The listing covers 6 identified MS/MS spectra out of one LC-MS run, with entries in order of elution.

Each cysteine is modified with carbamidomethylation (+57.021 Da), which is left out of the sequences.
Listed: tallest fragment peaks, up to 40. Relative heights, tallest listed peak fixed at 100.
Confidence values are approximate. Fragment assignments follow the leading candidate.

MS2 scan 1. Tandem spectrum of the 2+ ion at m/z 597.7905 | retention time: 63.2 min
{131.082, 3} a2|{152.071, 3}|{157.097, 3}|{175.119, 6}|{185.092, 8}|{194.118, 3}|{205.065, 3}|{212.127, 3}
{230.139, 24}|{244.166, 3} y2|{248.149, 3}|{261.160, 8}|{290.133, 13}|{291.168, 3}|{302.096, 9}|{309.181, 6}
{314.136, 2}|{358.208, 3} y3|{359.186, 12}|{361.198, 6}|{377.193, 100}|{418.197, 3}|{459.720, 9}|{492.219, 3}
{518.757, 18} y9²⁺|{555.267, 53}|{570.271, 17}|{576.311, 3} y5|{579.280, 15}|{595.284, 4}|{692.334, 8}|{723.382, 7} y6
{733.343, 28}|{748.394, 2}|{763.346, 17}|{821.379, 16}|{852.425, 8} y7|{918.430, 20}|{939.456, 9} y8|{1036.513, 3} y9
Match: GTPSEFFANPK (very likely, 90%)
Monoisotopic mass: 1193.5717 Da; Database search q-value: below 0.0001

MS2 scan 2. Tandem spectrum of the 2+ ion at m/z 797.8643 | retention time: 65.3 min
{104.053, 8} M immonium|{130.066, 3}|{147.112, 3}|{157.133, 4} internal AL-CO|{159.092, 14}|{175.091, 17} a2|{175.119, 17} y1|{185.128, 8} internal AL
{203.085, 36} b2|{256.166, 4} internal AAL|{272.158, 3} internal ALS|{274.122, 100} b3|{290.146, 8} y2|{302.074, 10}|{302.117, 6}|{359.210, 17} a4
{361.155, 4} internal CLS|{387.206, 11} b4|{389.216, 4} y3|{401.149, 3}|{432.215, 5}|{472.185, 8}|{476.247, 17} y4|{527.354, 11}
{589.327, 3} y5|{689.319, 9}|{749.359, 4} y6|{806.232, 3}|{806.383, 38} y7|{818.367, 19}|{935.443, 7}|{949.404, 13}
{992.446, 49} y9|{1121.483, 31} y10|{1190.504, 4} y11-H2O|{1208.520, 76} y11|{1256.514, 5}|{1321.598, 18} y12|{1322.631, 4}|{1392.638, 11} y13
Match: MAALSEGEGCLSVDR (near certain, 99%)
Monoisotopic mass: 1593.7127 Da; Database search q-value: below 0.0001
Likely interfering peptide: IGETHEGASQMDWMEQEQER/3 at m/z 797.67, with y5 689.319, y6 818.367, y7 949.404, b12 1256.514

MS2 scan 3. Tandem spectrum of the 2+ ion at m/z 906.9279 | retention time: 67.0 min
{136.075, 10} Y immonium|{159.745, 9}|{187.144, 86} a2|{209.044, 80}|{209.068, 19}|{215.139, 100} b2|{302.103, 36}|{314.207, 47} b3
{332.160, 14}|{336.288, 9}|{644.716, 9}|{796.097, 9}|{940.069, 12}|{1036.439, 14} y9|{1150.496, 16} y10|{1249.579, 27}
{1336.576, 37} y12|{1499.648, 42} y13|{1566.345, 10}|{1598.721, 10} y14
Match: TIVYSVNDDTLTNDDK (very likely, 90%)
Monoisotopic mass: 1811.8425 Da; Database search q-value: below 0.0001

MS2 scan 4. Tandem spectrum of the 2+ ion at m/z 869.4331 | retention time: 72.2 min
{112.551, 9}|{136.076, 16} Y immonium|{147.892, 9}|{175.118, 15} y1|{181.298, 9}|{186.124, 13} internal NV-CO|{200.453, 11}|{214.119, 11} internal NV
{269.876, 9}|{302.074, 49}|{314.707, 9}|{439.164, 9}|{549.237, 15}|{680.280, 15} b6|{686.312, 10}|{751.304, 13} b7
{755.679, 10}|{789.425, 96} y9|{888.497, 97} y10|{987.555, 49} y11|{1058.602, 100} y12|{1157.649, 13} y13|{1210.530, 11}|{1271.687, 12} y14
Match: MDGYNVAVVGATGAVGTR (very likely, 90%)
Monoisotopic mass: 1736.8516 Da; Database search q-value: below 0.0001

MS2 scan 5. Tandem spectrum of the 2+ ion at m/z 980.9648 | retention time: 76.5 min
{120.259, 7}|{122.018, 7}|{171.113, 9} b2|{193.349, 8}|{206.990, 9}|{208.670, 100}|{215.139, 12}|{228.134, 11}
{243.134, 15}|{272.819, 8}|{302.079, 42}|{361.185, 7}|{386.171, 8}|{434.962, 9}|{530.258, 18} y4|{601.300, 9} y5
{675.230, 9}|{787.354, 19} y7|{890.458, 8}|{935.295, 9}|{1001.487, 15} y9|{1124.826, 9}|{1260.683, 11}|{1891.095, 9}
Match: GLAEQQDFATIDAAPEER (very likely, 90%)
Monoisotopic mass: 1959.9174 Da; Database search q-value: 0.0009

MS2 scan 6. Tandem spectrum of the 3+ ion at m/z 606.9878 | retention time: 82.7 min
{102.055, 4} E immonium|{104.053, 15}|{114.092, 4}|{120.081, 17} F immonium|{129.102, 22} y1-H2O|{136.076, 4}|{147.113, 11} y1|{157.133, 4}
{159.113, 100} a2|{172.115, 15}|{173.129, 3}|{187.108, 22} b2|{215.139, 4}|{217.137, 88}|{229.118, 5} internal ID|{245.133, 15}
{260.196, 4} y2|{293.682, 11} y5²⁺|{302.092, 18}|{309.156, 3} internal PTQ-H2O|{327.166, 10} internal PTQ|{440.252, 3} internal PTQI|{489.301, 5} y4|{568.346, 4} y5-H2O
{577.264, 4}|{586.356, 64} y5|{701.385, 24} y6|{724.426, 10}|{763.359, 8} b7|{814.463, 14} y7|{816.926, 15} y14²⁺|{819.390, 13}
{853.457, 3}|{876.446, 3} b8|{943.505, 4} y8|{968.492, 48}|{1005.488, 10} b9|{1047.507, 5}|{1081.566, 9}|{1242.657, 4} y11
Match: SVFDKGELEIDPTQIK (near certain, 99%)
Monoisotopic mass: 1817.9411 Da; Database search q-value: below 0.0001

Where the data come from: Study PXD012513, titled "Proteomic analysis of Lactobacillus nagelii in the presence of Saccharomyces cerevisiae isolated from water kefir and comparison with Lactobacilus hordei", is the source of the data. Cultures TCA-precipitated, acetone washed, urea lysis with glass-bead disruption, DTT reduction, chloroacetamide alkylation, trypsin digestion, C18 desalting; nanoLC C18 120 min gradient on Q Exactive HF, data-dependent HCD, label-free. Sample details: organism: Liquorilactobacillus hordei; strain: TMW 1.1822; material: whole culture cells; treatment: none (single culture); time: 10 hour; medium: water kefir medium. The protease here was trypsin. Spectra from Q Exactive HF, fragmentation method HCD.